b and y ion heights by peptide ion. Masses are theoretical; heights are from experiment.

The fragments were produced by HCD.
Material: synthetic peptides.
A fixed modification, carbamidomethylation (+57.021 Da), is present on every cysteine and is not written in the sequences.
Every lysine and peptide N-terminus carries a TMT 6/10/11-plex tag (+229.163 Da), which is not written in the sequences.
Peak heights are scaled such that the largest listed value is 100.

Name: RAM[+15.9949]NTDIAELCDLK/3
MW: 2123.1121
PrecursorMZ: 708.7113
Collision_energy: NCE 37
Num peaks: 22
193.639 2 b1++
376.276 73 y1
382.712 8 y4++
386.271 5 b1
439.254 2 y5++
467.734 100 b6++
489.360 92 y2
524.276 19 b7++
559.795 29 b8++
604.387 60 y3
624.316 43 b9++
680.858 3 b10++
764.417 78 y4
818.387 5 b12++
877.501 33 y5
934.461 16 b6
1006.544 16 y6
1047.545 3 b7
1077.581 17 y7
1118.583 5 b8
1190.665 8 y8
1247.625 8 b9

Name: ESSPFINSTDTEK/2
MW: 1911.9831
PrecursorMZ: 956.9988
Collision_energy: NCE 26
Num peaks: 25
359.213 41 b1
376.276 55 y1
446.245 25 b2
505.318 12 y2
533.277 94 b3
606.366 100 y3
630.330 7 b4
690.864 14 y10++
721.393 14 y4
777.398 28 b5
822.441 16 y5
890.482 45 b6
909.473 25 y6
1004.525 22 b7
1023.516 55 y7
1091.557 9 b8
1136.600 21 y8
1192.605 9 b9
1283.668 9 y9
1307.632 68 b10
1380.721 78 y10
1408.679 5 b11
1467.753 19 y11
1537.722 24 b12
1554.785 28 y12

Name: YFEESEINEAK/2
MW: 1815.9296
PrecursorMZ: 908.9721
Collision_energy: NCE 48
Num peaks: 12
376.276 33 y1
393.234 100 b1
447.313 22 y2
540.302 32 b2
576.355 5 y3
669.345 34 b3
690.398 5 y4
798.387 26 b4
803.482 1 y5
885.419 13 b5
1014.462 9 b6
1241.589 1 b8

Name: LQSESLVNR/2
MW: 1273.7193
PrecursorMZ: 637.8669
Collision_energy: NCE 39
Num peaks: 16
175.119 100 y1
289.162 15 y2
343.254 63 b1
388.230 11 y3
471.313 32 b2
501.314 6 y4
558.345 12 b3
588.346 35 y5
687.387 28 b4
717.389 5 y6
774.419 51 b5
804.421 18 y7
887.504 38 b6
932.480 27 y8
986.572 15 b7
1100.615 17 b8

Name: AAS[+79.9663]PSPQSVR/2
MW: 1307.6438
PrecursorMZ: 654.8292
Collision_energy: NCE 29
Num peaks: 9
175.119 13 y1
274.187 3 y2
301.207 10 b1
361.219 3 y3
372.244 10 b2
539.243 7 b3
586.331 21 y5
723.328 6 b5
770.416 100 y7

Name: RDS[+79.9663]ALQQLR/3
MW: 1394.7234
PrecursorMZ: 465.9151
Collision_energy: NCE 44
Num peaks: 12
175.119 100 y1
193.639 47 b1++
251.153 89 b2++
288.203 21 y2
334.652 5 b3++
416.262 35 y3
426.713 4 b5++
490.742 5 b6++
501.298 9 b2
544.320 59 y4
657.404 23 y5
728.441 15 y6